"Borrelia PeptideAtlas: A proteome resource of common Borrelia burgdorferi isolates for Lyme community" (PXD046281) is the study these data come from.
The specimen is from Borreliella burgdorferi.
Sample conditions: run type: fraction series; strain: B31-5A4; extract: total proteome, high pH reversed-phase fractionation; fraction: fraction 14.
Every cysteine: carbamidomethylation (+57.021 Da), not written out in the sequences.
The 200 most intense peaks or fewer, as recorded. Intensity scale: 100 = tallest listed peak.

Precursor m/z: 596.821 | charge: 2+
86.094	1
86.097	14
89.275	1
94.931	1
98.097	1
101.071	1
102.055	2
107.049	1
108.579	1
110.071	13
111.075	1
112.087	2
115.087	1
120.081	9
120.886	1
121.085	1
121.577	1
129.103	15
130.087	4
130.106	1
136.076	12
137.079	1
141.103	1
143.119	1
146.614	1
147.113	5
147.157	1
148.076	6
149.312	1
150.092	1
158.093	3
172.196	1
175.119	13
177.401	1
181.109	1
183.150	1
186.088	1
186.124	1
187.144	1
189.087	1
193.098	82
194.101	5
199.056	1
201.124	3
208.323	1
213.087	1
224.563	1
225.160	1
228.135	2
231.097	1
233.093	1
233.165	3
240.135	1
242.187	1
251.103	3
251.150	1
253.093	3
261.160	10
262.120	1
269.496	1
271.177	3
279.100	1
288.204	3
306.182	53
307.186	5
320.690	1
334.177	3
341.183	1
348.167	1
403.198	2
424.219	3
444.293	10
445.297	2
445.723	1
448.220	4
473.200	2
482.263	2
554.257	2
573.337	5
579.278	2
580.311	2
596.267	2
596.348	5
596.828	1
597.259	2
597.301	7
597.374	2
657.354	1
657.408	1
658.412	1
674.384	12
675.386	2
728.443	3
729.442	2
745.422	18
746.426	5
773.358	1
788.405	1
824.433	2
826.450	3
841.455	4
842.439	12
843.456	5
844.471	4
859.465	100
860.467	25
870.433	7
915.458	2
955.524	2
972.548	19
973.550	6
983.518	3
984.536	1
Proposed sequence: unassigned